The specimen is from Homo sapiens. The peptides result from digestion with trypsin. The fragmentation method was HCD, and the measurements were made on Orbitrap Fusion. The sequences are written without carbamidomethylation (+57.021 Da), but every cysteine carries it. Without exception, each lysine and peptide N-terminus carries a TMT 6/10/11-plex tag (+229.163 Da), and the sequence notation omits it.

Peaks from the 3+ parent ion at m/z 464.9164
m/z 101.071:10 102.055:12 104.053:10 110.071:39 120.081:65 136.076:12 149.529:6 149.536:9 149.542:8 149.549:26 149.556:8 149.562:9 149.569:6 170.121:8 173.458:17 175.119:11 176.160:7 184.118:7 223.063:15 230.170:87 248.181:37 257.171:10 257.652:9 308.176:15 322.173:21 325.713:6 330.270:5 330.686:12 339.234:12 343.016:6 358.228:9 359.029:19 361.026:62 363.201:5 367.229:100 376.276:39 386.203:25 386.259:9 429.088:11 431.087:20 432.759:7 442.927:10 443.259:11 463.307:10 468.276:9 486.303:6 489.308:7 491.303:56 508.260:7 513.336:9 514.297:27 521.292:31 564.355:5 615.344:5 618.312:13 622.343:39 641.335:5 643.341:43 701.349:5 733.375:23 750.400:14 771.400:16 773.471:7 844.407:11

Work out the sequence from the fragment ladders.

The precursor ion (m/z 464.9164, charge 3+) has a neutral mass of 1391.727 Da.

The y series goes from the C-terminus, and its starting value is water plus a proton (19.018):
y2 491.303: +472.285 = perhaps D + K(+229.16) (order unknown)
y3 622.343: +131.040 = M
y4 750.400: +128.057 = Q
Last y ion to MH+: 642.33 = a gap (residues unknown)

In the b series, reading runs from the N-terminus and begins at a proton (1.007):
b1 367.229: +366.222 = H with the terminal +229.16
b2 514.297: +147.068 = F
b3 643.341: +129.044 = E
b4 771.400: +128.059 = Q
Remaining mass between the last b ion and MH+ - H2O: 603.32 = a gap (residues unknown)

From these steps alone: HFEQM{472.285}.

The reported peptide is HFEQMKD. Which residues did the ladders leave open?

K[TMT6plex]D weighs 472.285, for the gap of 472.285.
The peptide's calculated mass is 1391.727 Da.

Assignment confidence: good, 90%
Fragment ions:
491.303	y2
622.343	y3
750.400	y4
367.229	b1
184.118	b1^2+
514.297	b2
257.652	b2^2+
643.341	b3
322.173	b3^2+
771.400	b4
386.203	b4^2+
733.375	y4-NH3
339.234	a1
486.303	a2
615.344	a3
489.308	MK internal
101.071	immonium Q
102.055	immonium E
104.053	immonium M
110.071	immonium H
120.081	immonium F
230.170	whole tag